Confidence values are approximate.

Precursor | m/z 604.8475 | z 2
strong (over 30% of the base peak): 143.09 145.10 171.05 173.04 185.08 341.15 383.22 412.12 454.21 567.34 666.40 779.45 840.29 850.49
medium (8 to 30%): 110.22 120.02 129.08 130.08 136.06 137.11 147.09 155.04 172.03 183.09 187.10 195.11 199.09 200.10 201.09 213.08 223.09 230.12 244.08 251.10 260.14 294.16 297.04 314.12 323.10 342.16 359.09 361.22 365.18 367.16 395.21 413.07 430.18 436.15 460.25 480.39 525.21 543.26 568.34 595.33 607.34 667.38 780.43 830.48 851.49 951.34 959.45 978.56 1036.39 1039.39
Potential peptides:
1. ETQALVLAPTR[Label:13C(6)15N(4)] (confidence 99%)
Modified residues: a heavy SILAC label on R11
Explained intensity: 47%
Bond coverage: 8 of 10
Protein match: Eukaryotic initiation factor 4A-II (EIF4A2, Q14240)
Position in protein: 101-111
Protein's organism: Homo sapiens
Order taken from the database: E1-T2, P9-T10
Identified fragments: y(1) at 185.08; b(2)-H2O at 213.08; b(3)-H2O at 341.15; b(3) at 359.09; y(3)-H2O at 365.18; y(3) at 383.22; b(4)-H2O at 412.12; b(4) at 430.18; y(4) at 454.21; b(5)-H2O at 525.21; b(5) at 543.26; y(5) at 567.34; y(5) isotope at 568.34; y(6) at 666.40; y(6) isotope at 667.38; y(7) at 779.45; y(7) isotope at 780.43; y(8) at 850.49; y(8) isotope at 851.49; y(9) at 978.56

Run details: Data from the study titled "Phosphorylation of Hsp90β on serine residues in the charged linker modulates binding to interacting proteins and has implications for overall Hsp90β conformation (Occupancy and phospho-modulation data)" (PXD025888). In terms of species, the sample is from Homo sapiens. Instrument of acquisition: Orbitrap Fusion. Expect fragment mass errors of up to 0.5 m/z.